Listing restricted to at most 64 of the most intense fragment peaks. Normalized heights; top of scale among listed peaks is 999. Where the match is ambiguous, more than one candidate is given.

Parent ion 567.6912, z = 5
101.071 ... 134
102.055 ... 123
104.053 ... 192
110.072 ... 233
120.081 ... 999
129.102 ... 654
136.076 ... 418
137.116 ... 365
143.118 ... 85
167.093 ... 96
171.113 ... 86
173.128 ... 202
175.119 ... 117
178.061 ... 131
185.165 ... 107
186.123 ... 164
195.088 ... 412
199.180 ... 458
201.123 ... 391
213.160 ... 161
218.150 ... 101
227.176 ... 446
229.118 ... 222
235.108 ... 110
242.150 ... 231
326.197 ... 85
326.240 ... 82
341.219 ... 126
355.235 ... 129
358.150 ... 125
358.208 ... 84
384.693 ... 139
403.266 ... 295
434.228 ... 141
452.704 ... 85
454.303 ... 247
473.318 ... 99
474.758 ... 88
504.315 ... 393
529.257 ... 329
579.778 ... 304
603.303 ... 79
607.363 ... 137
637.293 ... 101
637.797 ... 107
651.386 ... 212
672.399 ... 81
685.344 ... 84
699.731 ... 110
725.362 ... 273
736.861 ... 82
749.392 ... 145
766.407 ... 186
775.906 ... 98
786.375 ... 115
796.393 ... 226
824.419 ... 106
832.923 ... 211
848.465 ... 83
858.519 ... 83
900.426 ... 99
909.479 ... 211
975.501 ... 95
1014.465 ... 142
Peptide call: GHYKQATVGDINTERPGMLDFTGKAK (prob. 99%)
Chemical formula: C123H196N36O39S; Precursor mass error: +0.5 ppm; Backbone bonds with an ion: 12 of 25; Neutral mass: 2833.420 Da
Peak labels: y2 at 218.150 | y4 at 403.266 | y5 at 504.315 | y6 at 651.386 | y6²⁺ at 326.197 | y7 at 766.407 | y14²⁺ at 775.906 | y15²⁺ at 832.923 | y18²⁺ at 975.501 | b2 at 195.088 | b3 at 358.150 | b6 at 685.344 | b6³⁺ at 229.118 | b10²⁺ at 529.257 | y1-H2O at 129.102 | y2-NH3 at 201.123 | y7-NH3 at 749.392 | y15-NH3²⁺ at 824.419 | b7-H2O²⁺ at 384.693 | b8-H2O²⁺ at 434.228 | a2 at 167.093 | int. GK at 186.123 | int. TGKA at 358.208 | Imm-Q at 101.071 | Imm-E at 102.055 | Imm-M at 104.053 | Imm-H at 110.072 | Imm-F at 120.081 | Imm-Y at 136.076

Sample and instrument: organism=Homo sapiens. Sample conditions: strain: MCF-7; material: cell lysate; method: SILAC, Q Exactive; silac pair: MCF-7 vs MCF-7 control. Tandem mass spectra were obtained by HCD.